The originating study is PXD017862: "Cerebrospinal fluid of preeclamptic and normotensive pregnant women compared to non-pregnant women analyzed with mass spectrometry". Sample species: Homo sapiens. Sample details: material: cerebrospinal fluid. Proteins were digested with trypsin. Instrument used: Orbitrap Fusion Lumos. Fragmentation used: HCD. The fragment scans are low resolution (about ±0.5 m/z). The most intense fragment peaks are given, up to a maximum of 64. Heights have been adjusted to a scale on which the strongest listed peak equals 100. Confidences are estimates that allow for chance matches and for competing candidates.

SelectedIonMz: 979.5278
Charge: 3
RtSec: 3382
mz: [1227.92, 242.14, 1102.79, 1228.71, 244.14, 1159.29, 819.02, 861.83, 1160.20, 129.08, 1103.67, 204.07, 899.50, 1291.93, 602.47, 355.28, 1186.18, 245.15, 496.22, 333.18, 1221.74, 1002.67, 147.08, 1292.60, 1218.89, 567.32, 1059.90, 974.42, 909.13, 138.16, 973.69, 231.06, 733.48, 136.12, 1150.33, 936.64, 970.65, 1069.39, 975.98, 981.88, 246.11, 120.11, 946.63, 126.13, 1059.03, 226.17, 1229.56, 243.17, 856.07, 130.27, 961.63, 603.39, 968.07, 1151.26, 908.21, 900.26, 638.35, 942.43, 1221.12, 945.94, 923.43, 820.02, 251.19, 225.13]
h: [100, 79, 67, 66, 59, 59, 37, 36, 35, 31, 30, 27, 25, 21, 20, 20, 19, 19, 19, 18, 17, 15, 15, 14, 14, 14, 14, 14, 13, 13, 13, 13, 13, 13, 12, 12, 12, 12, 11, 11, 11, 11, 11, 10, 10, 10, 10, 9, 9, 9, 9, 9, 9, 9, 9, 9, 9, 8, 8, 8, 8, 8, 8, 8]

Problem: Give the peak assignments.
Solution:
1227.92  y22^2
242.14  b2
1102.79  y20^2
1159.29  y21^2
819.02  y22^3
861.83  y23^3
129.08  y1-H2O
1291.93  y23^2
602.47  b5-H2O
355.28  b3
496.22  y4
333.18  y3
1002.67  y18^2
147.08  y1
567.32  y5
973.69  prec-H2O^3
733.48  b6
136.12  Imm-Y
1150.33  b20^2 or y21-H2O^2
1059.03  y19^2
638.35  y6
1221.12  b22^2
945.94  y17^2
225.13  b2-NH3

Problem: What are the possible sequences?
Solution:
#1 LQLKHLSLLTTLSNRVCSQYAAYGEK (confidence 0.99)

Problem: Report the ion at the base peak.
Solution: m/z 1227.92, ion y22^2, the last 22 residues (HLSLLTTLSNRVCSQYAAYGEK), charge 2+.

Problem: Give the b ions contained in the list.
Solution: b2, b3, b6 and b22.

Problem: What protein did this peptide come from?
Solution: Vitamin D-binding protein (GC, P02774), residues 204 to 229.